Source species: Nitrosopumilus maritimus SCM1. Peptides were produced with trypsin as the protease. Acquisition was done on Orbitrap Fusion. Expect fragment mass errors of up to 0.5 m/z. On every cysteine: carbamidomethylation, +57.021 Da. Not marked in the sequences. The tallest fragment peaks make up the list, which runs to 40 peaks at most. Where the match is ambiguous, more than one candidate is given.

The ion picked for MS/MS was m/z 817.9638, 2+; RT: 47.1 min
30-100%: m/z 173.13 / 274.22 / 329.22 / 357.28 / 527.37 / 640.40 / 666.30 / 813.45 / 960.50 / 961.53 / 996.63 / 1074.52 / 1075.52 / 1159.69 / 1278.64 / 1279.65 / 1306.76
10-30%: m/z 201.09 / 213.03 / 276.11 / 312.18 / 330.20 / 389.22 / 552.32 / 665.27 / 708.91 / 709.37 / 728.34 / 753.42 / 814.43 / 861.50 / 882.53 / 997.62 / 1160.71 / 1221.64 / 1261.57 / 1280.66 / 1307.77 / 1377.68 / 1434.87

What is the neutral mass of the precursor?
1633.913 Da, which is the difference m/z − 1.00728 multiplied by 2.

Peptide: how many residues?
Peptide length = 14 residues.

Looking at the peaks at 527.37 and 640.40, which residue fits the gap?
The separation is 113.03, consistent with leucine or isoleucine (L/I) at residue mass 113.08.

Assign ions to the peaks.
y3 357.28
y5 527.37
y6 640.40
y8 882.53
y9 996.63
y10 1159.69
y11 1306.76
y12 1434.87
b2 201.09
b3 329.22
b6 753.42
b11 1278.64
y12-H2O²⁺ 708.91
b3-NH3 312.18
b11-NH3 1261.57
a2 173.13
y9 13C 997.62
y10 13C 1160.71
b11 13C 1279.65
y11 13C 1307.77

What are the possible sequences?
{"SIQFYNEIIGLPIK": "very high, 99%"}

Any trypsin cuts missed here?
No site was missed.